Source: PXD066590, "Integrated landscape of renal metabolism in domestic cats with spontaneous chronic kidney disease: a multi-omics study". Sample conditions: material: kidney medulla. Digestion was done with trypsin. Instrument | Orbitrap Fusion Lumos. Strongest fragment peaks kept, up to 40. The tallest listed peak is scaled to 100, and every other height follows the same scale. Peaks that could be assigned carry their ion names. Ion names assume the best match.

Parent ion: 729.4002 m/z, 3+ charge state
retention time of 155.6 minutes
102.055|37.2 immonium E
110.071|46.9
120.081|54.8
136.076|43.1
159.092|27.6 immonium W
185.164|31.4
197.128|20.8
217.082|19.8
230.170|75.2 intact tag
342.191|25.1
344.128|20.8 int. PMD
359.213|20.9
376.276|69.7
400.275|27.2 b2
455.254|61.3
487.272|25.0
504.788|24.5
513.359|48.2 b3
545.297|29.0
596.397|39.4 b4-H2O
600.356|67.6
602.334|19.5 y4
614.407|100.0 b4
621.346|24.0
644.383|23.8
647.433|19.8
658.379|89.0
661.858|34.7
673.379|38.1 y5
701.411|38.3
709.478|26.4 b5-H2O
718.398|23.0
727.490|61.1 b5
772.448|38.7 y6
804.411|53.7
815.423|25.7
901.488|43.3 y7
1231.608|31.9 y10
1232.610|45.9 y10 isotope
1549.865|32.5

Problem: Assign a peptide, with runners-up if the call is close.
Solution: [+229.1629]-GLLTIPMDNTEVAQWLR
Probability correct: 99%

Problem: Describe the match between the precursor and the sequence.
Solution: The theoretical m/z is 729.3995, which gives an error of +0.9 ppm.

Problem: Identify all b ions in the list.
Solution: b2, b3, b4 and b5.

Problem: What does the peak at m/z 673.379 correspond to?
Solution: Peak m/z 673.379 -> y5: the last 5 residues (AQWLR), charge 1+.